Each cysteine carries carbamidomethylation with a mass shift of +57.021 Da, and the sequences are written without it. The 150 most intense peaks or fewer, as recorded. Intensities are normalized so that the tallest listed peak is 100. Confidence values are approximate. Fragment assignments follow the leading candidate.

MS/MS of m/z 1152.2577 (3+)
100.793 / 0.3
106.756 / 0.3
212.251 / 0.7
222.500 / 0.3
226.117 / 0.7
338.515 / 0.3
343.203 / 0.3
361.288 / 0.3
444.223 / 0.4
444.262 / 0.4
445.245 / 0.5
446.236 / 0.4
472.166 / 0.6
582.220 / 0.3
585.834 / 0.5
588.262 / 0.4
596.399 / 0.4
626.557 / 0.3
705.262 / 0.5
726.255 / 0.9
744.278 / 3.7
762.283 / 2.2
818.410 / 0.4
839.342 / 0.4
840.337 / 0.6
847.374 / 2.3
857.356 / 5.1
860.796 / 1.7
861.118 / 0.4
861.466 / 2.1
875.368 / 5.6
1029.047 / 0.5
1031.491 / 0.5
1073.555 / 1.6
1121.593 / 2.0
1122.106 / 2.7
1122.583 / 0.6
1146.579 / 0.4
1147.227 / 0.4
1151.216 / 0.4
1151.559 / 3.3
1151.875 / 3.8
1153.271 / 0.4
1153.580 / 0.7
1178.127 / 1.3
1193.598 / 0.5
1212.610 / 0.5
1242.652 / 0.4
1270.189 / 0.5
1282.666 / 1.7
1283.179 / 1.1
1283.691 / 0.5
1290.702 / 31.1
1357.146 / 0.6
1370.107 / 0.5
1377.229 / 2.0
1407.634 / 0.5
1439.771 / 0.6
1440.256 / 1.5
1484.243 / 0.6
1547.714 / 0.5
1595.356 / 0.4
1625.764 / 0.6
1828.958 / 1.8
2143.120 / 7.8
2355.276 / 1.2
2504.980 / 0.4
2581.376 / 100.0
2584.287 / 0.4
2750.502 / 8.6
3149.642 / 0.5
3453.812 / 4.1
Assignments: 472.166 b5-H2O; 585.834 y11 2+; 705.262 b7; 744.278 b8-H2O; 762.283 b8; 847.374 a9; 857.356 b9-H2O; 875.368 b9; 1121.593 y21 2+; 1146.579 p-NH3 3+; 1178.127 y22 2+; 1290.702 y24 2+; 1439.771 y27 2+; 1828.958 y17; 2143.120 y20; 2355.276 y22; 2750.502 y26; 3149.642 y30-H2O
Top candidate: EGTDSSQGIPQLVSNISACQVIAEAVRTTLGPR
How sure: 60%
Other contenders: none of these - 40%
Observed mass: 3453.751 Da

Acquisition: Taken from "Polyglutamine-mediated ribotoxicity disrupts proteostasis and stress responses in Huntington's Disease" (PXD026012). The study's record names Homo sapiens and Mus musculus. Digest: trypsin. The peak lists were processed by MaxQuant, which moves fragments of known charge to their 1+ m/z.